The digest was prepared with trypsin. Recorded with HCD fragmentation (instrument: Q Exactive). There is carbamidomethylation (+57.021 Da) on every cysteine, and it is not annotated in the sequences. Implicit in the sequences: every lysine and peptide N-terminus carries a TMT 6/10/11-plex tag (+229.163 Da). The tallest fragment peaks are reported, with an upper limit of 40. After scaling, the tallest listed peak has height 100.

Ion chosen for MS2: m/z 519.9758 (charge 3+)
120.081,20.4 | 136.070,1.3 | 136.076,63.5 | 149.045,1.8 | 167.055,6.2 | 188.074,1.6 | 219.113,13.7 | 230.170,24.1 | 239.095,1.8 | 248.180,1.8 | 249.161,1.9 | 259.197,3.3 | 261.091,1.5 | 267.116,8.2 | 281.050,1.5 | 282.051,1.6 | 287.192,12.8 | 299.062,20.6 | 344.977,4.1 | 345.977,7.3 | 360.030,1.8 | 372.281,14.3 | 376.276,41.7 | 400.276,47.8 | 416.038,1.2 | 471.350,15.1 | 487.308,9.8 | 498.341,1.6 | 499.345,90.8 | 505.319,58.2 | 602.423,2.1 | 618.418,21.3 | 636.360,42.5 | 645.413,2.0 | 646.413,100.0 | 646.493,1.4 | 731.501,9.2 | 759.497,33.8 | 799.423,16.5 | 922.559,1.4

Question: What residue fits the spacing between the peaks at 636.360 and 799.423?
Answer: Gap of 163.063 observed, consistent with residue mass 163.063 for tyrosine (Y).

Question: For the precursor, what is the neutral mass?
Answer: With 1.00728 as the proton mass, (m/z − 1.00728) × 3 = 1556.906 Da.

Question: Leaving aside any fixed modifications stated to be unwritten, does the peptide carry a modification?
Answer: Modifications to report: none.

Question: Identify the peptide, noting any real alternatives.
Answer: {"GLVFLYMEK": 0.99}

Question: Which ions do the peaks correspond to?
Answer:
| m/z | ion |
|---|---|
| 646.413 | b(4) |
| 499.345 | b(3) |
| 136.076 | imm Y |
| 505.319 | y(2) |
| 400.276 | b(2) |
| 636.360 | y(3) |
| 376.276 | y(1) |
| 759.497 | b(5) |
| 230.170 | intact tag |
| 618.418 | a(4) |
| 120.081 | imm F |
| 799.423 | y(4) |
| 471.350 | a(3) |
| 372.281 | a(2) |
| 287.192 | b(1) |
| 487.308 | y(2)-H2O |
| 731.501 | a(5) |
| 259.197 | a(1) |
| 261.091 | internal-ME |
| 922.559 | b(6) |

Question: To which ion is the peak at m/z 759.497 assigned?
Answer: The peak at m/z 759.497 is assigned to b(5), which represents the first 5 residues (GLVFL), charge 1+.

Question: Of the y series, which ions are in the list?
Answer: y1, y2, y3 and y4.

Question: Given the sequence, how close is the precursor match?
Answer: Calc. m/z 519.9753, error +0.9 ppm.